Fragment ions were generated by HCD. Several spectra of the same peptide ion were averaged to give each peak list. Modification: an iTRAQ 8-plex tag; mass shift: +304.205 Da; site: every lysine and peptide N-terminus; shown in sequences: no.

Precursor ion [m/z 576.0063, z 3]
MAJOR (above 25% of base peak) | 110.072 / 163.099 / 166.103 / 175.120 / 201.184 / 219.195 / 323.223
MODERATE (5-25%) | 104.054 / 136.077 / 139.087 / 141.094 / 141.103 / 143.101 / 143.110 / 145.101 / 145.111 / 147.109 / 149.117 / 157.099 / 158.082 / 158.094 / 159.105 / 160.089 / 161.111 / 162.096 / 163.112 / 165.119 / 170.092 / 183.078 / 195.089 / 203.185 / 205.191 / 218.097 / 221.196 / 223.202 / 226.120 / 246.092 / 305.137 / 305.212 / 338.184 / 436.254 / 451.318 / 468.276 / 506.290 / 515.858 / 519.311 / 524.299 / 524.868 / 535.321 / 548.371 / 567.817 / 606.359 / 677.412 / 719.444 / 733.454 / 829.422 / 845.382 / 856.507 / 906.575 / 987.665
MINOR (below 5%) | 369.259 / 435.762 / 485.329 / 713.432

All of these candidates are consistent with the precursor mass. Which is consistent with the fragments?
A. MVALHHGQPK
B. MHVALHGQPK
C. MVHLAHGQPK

A, MVALHHGQPK. Matched ions (b and y): 9 for A, 6 for B and 7 for C.

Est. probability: 99%
Interpreted peaks:
imm. M	104.054
imm. H	110.072
intact tag	305.212
y5²⁺	435.762
b1	436.254
y1	451.318
b2	535.321
y2	548.371
b3	606.359
b4	719.444
y4	733.454
b5	856.507